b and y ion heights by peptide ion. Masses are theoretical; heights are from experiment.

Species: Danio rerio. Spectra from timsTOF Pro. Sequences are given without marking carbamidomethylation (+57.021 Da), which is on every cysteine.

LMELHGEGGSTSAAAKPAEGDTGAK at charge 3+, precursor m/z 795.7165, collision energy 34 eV
376.219 28 y4
487.251 47 y10^2
522.770 79 y11^2
624.317 77 b5
671.309 37 b14^2
677.310 12 y7
681.339 16 b6
731.363 24 y16^2
748.347 28 y8
788.384 43 y18^2
810.381 56 b7
845.400 65 y9
881.416 53 y20^2
1044.532 100 y11
1055.989 87 b22^2

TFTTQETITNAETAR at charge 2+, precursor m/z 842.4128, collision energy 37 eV
246.156 25 y2
249.123 59 b2
347.204 35 y3
350.171 59 b3
451.219 62 b4
476.246 43 y4
547.283 85 y5
579.277 42 b5
661.326 66 y6
708.320 75 b6
762.374 80 y7
809.368 20 b7
875.458 100 y8
922.452 50 b8
976.506 96 y9
1023.499 20 b9
1105.548 58 y10
1208.579 8 b11
1233.607 90 y11
1334.655 8 y12

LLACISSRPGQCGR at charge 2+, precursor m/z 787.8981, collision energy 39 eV
227.175 15 b2
298.213 24 b3
392.171 26 y3
458.243 15 b4
520.230 51 y4
571.327 41 b5
658.359 8 b6
674.304 100 y6
745.391 38 b7
901.492 33 b8
917.437 7 y8
1004.469 20 y9

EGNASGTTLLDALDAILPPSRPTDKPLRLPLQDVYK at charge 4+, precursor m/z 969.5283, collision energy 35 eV
372.151 17 b4
459.183 44 b5
516.205 24 b6
735.446 43 y12^2
765.414 54 y6
944.468 19 b10
970.060 100 y16^2
1110.629 33 y19^2

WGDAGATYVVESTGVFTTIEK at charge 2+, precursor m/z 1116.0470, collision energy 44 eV
359.135 73 b3
487.194 15 b5
490.287 62 y4
558.231 14 b6
591.335 18 y5
659.278 17 b7
738.403 76 y6
822.342 56 b8
837.472 17 y7
894.493 52 y8
921.410 100 b9
1020.479 14 b10
1082.573 32 y10
1149.521 14 b11
1211.615 59 y11
1310.684 33 y12
1337.601 20 b13
1493.691 17 b15
1572.816 41 y14

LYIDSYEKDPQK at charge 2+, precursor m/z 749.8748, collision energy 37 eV
275.171 33 y2
277.155 52 b2
372.224 100 y3
390.239 23 b3
487.251 19 y4
505.266 23 b4
592.298 18 b5
615.346 23 y5
744.389 13 y6
755.361 13 b6
884.404 7 b7
907.452 40 y7
994.484 17 y8
1012.499 31 b8
1109.511 13 y9
1127.526 13 b9
1222.595 13 y10

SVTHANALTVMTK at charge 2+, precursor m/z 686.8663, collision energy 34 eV
248.160 19 y2
288.155 25 b3
379.201 100 y3
425.214 47 b4
478.269 46 y4
496.251 52 b5
579.317 41 y5
610.294 29 b6
681.331 39 b7
692.401 34 y6
763.438 28 y7
794.416 38 b8
877.481 26 y8
895.463 22 b9
948.518 38 y9
994.532 29 b10
1085.577 6 y10
1125.572 43 b11
1186.625 5 y11

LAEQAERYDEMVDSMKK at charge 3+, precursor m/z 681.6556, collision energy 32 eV
185.128 29 b2
275.208 30 y2
314.171 26 b3
419.712 94 y7^2
442.230 63 b4
481.241 24 b8^2
484.233 41 y8^2
493.280 100 y4
513.267 11 b5
538.754 40 b9^2
603.275 54 b10^2
608.307 38 y5
668.796 49 b11^2
701.329 62 y11^2
707.376 28 y6
718.330 45 b12^2
765.850 26 y12^2
775.843 69 b13^2
798.410 11 b7
801.369 48 y13^2
838.416 23 y7
865.398 66 y14^2
929.919 66 y15^2
961.474 58 b8
965.438 31 y16^2
967.459 25 y8
1082.486 11 y9
1205.543 37 b10
1245.549 38 y10

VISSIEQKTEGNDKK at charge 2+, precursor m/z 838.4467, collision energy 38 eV
213.160 45 b2
275.208 60 y2
300.192 36 b3
387.224 10 b4
390.235 11 y3
500.308 37 b5
504.278 44 y4
561.299 53 y5
629.350 46 b6
690.342 39 y6
757.409 11 b7
791.389 100 y7
885.504 27 b8
919.484 33 y8
1047.543 10 y9
1115.594 50 b10
1176.585 33 y10
1376.702 11 y12
1401.686 9 b13
1463.734 10 y13
1529.781 18 b14

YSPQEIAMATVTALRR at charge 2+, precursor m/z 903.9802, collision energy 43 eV
251.103 46 b2
444.304 39 y3
476.214 77 b4
515.341 20 y4
605.257 100 b5
616.389 54 y5
718.341 43 b6
789.378 14 b7
816.505 66 y7
887.542 37 y8
920.418 41 b8
1018.583 14 y9
1089.620 63 y10

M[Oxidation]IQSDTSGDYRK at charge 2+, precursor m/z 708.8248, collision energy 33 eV
389.185 79 b3
476.217 97 b4
591.244 16 b5
638.326 52 y5
692.292 29 b6
725.358 100 y6
826.405 71 y7
941.432 16 y8
1028.464 14 y9
1156.523 41 y10

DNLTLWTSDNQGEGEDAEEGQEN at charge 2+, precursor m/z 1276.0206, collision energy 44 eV
262.103 20 y2
343.161 9 b3
390.162 51 y3
444.209 59 b4
447.183 92 y4
557.293 48 b5
576.226 100 y5
705.269 66 y6
743.372 66 b6
776.306 42 y7
844.420 47 b7
891.333 36 y8
931.452 17 b8
1020.375 30 y9
1046.479 15 b9
1077.397 12 y10
1160.522 24 b10
1206.439 14 y11
1263.461 19 y12
1288.580 16 b11
1391.519 6 y13
1474.645 16 b13
1660.708 12 b15

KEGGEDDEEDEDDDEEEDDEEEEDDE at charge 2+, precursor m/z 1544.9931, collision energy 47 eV
258.145 79 b2
378.114 33 y3
501.230 37 b5
507.157 100 y4
616.257 70 b6
636.200 11 y5
731.284 11 b7
765.242 25 y6
894.285 58 y7
989.369 22 b9
1009.312 47 y8
1104.396 15 b10
1124.339 25 y9
1253.381 16 y10
1382.424 41 y11